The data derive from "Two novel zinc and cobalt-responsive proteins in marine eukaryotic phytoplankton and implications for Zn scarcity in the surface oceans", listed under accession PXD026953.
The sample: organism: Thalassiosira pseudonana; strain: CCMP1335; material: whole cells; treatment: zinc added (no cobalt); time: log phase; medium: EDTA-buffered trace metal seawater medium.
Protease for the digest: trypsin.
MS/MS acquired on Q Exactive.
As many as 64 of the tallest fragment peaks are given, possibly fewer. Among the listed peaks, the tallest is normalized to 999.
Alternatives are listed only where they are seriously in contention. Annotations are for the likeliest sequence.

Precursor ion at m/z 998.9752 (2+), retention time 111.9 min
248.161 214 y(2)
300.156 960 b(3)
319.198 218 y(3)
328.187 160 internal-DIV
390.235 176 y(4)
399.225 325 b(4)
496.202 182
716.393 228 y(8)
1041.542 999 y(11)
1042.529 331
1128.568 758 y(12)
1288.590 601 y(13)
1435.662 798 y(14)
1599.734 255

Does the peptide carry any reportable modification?
Yes, specifically carbamidomethylation on C7.

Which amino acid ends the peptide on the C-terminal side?
The residue is lysine (K).

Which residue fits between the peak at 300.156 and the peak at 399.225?
Difference 99.069, in line with valine (V) (residue mass 99.068).

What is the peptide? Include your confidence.
ADIVYFC[+57.0215]SPNNPTGAAATK
Reliability: 99%

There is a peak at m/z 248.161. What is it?
The ion at m/z 248.161 is y(2), corresponding to the last 2 residues (TK), charge 1+.

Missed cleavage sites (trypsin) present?
No missed sites.